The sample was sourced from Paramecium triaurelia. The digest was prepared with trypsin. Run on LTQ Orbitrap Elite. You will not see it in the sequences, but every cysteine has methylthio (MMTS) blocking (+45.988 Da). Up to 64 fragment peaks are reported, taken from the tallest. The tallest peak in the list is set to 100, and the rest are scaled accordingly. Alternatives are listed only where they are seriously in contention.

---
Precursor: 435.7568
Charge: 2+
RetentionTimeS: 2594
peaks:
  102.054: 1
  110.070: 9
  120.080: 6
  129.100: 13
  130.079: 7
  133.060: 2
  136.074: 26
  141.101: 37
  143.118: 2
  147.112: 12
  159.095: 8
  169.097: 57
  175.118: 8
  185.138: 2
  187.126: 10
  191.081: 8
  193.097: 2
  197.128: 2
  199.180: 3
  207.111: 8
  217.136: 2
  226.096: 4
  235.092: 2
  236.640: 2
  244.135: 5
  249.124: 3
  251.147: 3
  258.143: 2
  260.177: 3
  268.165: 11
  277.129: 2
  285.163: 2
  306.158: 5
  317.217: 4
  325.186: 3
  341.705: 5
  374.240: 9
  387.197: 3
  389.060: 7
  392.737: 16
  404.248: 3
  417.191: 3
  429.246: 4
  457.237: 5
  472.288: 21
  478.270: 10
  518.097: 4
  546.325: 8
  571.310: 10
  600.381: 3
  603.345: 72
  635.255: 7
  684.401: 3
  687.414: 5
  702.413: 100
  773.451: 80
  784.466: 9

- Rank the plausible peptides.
  PAVGATGGLK
Probability correct: 0.99

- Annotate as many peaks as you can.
    141.101 a2
  147.112 y1
  169.097 b2
  268.165 b3
  317.217 y3
  325.186 b4
  374.240 y4
  546.325 y6
  603.345 y7
  684.401 y8-18
  702.413 y8
  773.451 y9

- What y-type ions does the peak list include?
  y1, y3, y4, y6, y7, y8 and y9.